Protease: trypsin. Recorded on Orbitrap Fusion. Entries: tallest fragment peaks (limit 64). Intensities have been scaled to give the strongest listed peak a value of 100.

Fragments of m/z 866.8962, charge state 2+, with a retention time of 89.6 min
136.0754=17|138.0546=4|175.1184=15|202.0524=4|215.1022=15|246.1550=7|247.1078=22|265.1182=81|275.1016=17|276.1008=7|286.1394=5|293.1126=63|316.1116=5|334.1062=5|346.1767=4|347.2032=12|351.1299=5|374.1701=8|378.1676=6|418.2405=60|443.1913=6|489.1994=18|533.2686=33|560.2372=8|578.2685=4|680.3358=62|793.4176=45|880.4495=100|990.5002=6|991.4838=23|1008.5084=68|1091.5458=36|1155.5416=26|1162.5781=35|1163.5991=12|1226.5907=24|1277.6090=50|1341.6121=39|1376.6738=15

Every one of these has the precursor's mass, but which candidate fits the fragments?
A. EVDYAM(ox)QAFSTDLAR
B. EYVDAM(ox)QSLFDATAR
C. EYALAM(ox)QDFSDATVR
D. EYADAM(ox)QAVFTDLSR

The answer is B, EYVDAM(ox)QSLFDATAR.

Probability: 99%
Assigned peaks: 136.0754 -> immonium Y; 175.1184 -> y1; 215.1022 -> int(VD); 246.1550 -> y2; 265.1182 -> a2; 275.1016 -> b2-H2O; 276.1008 -> int(M(ox)Q); 286.1394 -> int(VDA); 293.1126 -> b2; 334.1062 -> int(DAM(ox)); 347.2032 -> y3; 374.1701 -> b3-H2O; 378.1676 -> int(YVD); 418.2405 -> y4; 489.1994 -> b4-H2O; 533.2686 -> y5; 560.2372 -> b5-H2O; 680.3358 -> y6; 793.4176 -> y7; 880.4495 -> y8; 990.5002 -> y9-H2O; 991.4838 -> y9-NH3; 1008.5084 -> y9; 1091.5458 -> y10-CH4SO; 1155.5416 -> y10; 1162.5781 -> y11-CH4SO; 1226.5907 -> y11; 1277.6090 -> y12-CH4SO; 1341.6121 -> y12; 1376.6738 -> y13-CH4SO